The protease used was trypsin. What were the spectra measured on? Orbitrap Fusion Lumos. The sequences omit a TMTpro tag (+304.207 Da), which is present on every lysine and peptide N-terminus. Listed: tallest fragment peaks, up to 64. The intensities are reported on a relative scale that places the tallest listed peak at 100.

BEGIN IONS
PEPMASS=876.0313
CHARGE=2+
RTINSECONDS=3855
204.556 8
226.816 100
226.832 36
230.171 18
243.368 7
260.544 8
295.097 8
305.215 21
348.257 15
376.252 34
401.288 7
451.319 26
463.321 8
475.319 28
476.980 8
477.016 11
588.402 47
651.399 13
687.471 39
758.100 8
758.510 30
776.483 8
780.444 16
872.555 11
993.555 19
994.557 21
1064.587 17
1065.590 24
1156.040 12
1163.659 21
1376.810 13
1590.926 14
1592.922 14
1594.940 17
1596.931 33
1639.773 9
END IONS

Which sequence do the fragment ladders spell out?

Precursor (2+) at m/z 876.0313: neutral mass 1750.048 Da.

y series (read from the C-terminus; start 19.018, water plus a proton):
y1 451.319: +432.301 = K(+304.21)
y3 651.399: +200.080 = a gap, perhaps A + E, or C + P
y4 780.444: +129.045 = E
y 993.555: +213.111 = a gap, perhaps G + R, or N + V
y 1064.587: +71.032 = A
y 1163.659: +99.072 = V
What remains between the final y ion and the whole peptide (MH+)? 587.40 = an unresolved gap

In the b series, reading runs from the N-terminus and begins at a proton (1.007):
b1 376.252: +375.245 = A with the terminal +304.21
b2 475.319: +99.067 = V
b3 588.402: +113.083 = L/I
b4 687.471: +99.069 = V
b5 758.510: +71.039 = A
b 872.555: +114.045 = perhaps N, or G + G

From b 872.555, y 780.444 and the neutral mass: 99.06 = V

Together the steps give AVLVA[114.045]VE[200.080]K, with each open stretch written as its mass. L = Leu or Ile.

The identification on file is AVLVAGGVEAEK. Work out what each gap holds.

Gap 114.045 -> GG (114.043)
Gap 200.080 -> AE (200.080)
Peptide mass: 1750.049 Da (calculated).

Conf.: 99%
Peak assignments: y1 = 451.319; y3 = 651.399; y4 = 780.444; y7 = 993.555; y8 = 1064.587; y9 = 1163.659; b1 = 376.252; b2 = 475.319; b3 = 588.402; b4 = 687.471; b5 = 758.510; b7 = 872.555; a1 = 348.257; whole tag = 305.215; y7 iso1 = 994.557